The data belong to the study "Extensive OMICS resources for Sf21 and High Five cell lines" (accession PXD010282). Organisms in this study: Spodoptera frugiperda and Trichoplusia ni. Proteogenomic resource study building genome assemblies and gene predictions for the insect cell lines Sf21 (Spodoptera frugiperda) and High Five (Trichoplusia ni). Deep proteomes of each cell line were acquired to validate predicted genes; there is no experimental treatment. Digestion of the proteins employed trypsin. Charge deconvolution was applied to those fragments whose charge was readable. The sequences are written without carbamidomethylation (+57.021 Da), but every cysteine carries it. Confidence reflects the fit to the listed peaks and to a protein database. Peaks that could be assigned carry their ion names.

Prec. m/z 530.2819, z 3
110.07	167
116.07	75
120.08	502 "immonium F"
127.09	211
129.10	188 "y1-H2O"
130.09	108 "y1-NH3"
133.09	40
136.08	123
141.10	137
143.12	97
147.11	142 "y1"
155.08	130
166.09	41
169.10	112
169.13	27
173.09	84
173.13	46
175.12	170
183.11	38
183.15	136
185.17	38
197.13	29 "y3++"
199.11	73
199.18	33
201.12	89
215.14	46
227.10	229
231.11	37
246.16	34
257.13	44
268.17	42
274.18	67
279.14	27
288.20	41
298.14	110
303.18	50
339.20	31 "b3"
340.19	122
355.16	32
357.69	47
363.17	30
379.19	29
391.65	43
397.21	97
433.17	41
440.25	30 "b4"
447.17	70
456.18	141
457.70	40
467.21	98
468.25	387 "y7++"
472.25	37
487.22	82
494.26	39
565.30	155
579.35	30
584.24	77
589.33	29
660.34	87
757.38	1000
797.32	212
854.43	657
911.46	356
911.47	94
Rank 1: QPLTDVEREQVFK, fairly confident
PTMs: none; Explained intensity: 19%; Cleavages seen: 5 of 12; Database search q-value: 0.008; Order taken from the database: Q1-L3, D5-V6, E7-Q10, V11-F12